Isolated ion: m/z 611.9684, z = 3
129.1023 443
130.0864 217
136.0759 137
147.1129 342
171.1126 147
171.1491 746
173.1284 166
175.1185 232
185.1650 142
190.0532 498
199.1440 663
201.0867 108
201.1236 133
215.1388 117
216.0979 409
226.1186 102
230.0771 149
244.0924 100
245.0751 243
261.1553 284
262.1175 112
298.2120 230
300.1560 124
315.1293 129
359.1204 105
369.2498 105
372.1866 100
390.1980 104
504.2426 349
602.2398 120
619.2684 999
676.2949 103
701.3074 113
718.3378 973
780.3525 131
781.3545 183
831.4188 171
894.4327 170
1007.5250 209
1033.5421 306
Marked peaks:
129.1023 → y1-H2O
130.0864 → y1-NH3
147.1129 → y1
171.1126 → internal VA
171.1491 → a2
199.1440 → b2
201.0867 → internal AE
216.0979 → internal EN-CO
230.0771 → internal N[Deamidated]N
244.0924 → internal EN
245.0751 → internal DE
261.1553 → y2
262.1175 → internal NF
298.2120 → b3
300.1560 → internal VAE
315.1293 → internal AEN
359.1204 → internal N[Deamidated]NE
369.2498 → b4
372.1866 → y3-H2O
390.1980 → y3
504.2426 → y4
602.2398 → y5-NH3
619.2684 → y5
701.3074 → y6-NH3
718.3378 → y6
831.4188 → y7
Proposed peptide: VVVAENFDEIVN[Deamidated]NENK (75%); alternatively VVVAENFDEIVNN[Deamidated]ENK (20%)
Source protein: Protein disulfide-isomerase A3 (PDIA3, P30101)
Residues: 380-395
Species: Homo sapiens

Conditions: The sample was taken from Homo sapiens. The protease here was trypsin. Fragmentation used: HCD.